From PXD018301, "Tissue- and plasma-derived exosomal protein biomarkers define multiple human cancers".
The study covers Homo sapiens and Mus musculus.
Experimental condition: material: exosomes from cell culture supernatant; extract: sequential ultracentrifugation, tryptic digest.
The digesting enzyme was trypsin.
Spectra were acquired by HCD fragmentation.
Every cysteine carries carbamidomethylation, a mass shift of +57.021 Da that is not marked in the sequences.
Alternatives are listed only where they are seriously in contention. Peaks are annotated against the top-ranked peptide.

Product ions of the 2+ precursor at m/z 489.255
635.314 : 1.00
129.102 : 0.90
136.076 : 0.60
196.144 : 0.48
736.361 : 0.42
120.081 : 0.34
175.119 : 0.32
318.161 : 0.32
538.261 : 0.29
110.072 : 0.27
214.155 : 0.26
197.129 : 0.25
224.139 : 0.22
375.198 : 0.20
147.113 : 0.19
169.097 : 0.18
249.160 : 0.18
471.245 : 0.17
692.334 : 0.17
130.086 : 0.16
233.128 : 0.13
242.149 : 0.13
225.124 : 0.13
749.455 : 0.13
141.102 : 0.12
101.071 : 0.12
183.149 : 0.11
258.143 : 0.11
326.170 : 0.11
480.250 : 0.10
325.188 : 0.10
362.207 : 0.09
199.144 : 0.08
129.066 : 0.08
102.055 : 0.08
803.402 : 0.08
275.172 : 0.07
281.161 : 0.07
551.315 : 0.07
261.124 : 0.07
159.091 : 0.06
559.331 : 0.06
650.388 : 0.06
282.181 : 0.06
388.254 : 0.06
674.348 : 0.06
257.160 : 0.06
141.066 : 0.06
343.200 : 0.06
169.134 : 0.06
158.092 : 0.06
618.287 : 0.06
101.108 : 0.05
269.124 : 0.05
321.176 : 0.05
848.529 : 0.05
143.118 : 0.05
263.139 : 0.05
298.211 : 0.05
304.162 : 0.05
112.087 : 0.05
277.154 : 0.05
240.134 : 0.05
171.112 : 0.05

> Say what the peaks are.
y1 +R (175.119), y2 +E (304.162), y3 +A (375.198), y4 +Y (538.261), y5 +P (635.314), y5(2+) (318.161), b3 +TLQ (343.200), b6 +PYA (674.348), y1-NH3 (158.092), y4-NH3(2+) (261.124), y5-NH3 (618.287), b2-H2O (197.129), b3-H2O (325.188), b3-NH3 (326.170), prec-H2O(2+) (480.250), Imm-Q (101.071), Imm-E (102.055), Imm-R-NH3 (112.087), Imm-Y (136.076)

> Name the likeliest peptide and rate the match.
  TLQPYAER (very strong)